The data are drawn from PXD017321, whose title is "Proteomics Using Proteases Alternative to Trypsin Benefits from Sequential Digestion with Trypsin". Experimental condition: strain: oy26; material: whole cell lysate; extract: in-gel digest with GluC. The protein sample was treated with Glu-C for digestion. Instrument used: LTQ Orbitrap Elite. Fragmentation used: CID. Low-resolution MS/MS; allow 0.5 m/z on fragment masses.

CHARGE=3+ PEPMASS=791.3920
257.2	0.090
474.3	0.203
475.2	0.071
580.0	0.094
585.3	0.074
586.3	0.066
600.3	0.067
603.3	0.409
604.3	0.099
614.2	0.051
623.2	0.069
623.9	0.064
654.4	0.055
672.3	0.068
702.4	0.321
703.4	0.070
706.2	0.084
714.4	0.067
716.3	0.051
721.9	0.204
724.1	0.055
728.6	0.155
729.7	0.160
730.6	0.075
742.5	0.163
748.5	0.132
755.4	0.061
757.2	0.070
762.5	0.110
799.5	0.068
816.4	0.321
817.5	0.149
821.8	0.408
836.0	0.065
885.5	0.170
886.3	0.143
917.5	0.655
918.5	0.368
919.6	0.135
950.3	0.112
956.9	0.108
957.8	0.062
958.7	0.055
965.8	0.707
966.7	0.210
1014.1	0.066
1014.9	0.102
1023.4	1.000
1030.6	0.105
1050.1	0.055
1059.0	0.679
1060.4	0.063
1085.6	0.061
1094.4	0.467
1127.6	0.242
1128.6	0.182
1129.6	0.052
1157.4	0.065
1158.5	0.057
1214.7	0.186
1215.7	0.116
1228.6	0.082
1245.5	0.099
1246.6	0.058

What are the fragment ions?
m/z 474.3: y4
m/z 603.3: y5 +E
m/z 702.4: y6 +V
m/z 816.4: y7 +N
m/z 917.5: y8 +T
m/z 1030.6: y9 +I
m/z 1127.6: y10 +P
m/z 1214.7: y11 +S
m/z 821.8: y15^2
m/z 965.8: y17^2 +C(+57.02)K
m/z 1023.4: y18^2 +D
m/z 1059.0: y19^2 +A
m/z 706.2: y19^3
m/z 1094.4: y20^2 +A
m/z 729.7: y20^3
m/z 257.2: b3 +ANA
m/z 580.0: b11^2
m/z 1245.5: b12 +S
m/z 623.2: b12^2
m/z 728.6: b14^2 +PI
m/z 836.0: b16^2 +TN
m/z 950.3: b18^2 +VE
m/z 742.5: b21^3 +AVR
m/z 799.5: y7-NH3
m/z 1014.1: y18-H2O^2
m/z 885.5: y16^2 or b17^2
m/z 475.2: y4 iso1
m/z 604.3: y5 iso1
m/z 703.4: y6 iso1
m/z 817.5: y7 iso1
m/z 918.5: y8 iso1
m/z 1128.6: y10 iso1
m/z 1215.7: y11 iso1
m/z 1246.6: b12 iso1

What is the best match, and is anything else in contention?
ANAADC(+57.02)KARAESPITNVEAVRE
How sure: 0.99